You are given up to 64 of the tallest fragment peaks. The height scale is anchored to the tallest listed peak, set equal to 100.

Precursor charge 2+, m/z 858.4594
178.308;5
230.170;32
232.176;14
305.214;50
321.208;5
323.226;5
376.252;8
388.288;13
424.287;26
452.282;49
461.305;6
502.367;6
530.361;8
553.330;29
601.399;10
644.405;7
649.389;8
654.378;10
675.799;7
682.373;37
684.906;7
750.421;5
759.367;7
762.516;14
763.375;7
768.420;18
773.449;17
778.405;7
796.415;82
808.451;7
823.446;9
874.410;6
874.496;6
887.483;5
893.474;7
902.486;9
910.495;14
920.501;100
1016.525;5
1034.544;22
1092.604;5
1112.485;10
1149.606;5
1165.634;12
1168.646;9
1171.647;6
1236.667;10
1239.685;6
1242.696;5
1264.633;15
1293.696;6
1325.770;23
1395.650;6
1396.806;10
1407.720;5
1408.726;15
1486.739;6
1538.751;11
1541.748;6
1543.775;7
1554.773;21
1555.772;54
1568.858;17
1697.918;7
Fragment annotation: y5 823.45, y6 +P 920.50, y7 +N 1034.54, y9 +TE 1264.63, b1 +[TMTpro]-F 452.28, b2 +T 553.33, b3 +E 682.37, b4 +N 796.42, b5 +P 893.47, b6 +K[TMTpro] 1325.77, b7 +A 1396.81, b9 +GD 1568.86, y6-H2O 902.49, y7-H2O 1016.53, b4-H2O 778.41, a1 424.29, a3 654.38, a4 768.42, internal PK[TMTpro]-CO 502.37, internal PK[TMTpro] 530.36, internal PK[TMTpro]A 601.40, internal NPK[TMTpro] 644.41, internal ENPK[TMTpro] 773.45, whole tag 305.21
Rank 1: [TMTpro]-FTENPK[TMTpro]AGDE
Match probability: 99%
Elemental formula: C63[13C]14H120N14[15N]4O25; Monoisotopic mass: 1714.9023 Da; Explained intensity: 59%; Cleavages seen: 8 of 9; Neutral mass: 1714.904 Da; Order not shown by the fragments: G8-D9

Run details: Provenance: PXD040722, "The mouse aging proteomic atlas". The origin of the sample is Mus musculus. Experimental condition: strain: C57BL/6J; genotype: wild type; mixed in run: ages 6, 15, 24 and 30 months. Proteins were cut into peptides with trypsin. The experiment used Orbitrap Fusion Lumos as its mass spectrometer.